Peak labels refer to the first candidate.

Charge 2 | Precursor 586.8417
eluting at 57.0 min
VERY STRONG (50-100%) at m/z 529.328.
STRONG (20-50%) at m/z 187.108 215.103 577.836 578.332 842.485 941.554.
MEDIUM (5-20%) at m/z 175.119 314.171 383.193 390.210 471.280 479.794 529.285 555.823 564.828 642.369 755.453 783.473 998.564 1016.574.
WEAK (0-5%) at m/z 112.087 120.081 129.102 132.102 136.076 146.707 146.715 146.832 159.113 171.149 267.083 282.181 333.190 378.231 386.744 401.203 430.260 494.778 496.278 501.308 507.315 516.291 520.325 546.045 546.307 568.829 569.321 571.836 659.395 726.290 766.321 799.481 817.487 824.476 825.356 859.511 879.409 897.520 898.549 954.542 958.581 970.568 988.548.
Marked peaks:
y1 +R	175.119
y3 +GT	333.190
y4 +G	390.210
y5 +R	546.307
y6 +I	659.395
y7^2 +L	386.744
y8 +S	859.511
y8^2	430.260
y9 +V	958.581
y9^2	479.794
y10^2 +V	529.328
b2 +DV	215.103
b3 +V	314.171
b4 +S	401.203
b7 +LIR	783.473
b9 +GG	897.520
b10 +T	998.564
y5-NH3	529.285
y6-NH3	642.369
y7-NH3	755.453
y7-NH3^2	378.231
y8-NH3	842.485
y9-NH3	941.554
y9-NH3^2	471.280
y10-H2O^2	520.325
b4-H2O	383.193
b5-H2O	496.278
a2	187.108
a10	970.568
prec-H2O^2	577.836
prec-NH3^2	578.332
imm(R-NH3)	112.087
Top hit: DVVSLIRGGTR, very high, 99%
Modifications: none
Calculated monoisotopic mass: 1171.6673 Da
Bonds covered: 10 of 10
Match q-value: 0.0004
From protein: Complement component C9 (C9, P02748)
Order taken from the database: none

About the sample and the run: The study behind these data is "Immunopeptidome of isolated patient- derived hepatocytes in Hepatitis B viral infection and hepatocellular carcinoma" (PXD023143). Source organism: Homo sapiens. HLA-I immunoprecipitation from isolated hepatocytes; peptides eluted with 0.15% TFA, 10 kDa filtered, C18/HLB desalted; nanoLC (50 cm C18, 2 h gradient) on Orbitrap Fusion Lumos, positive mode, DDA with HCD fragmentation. These are peptides measured without any protease digest. The measurements used Orbitrap Fusion Lumos as the mass spectrometer and HCD for fragmentation.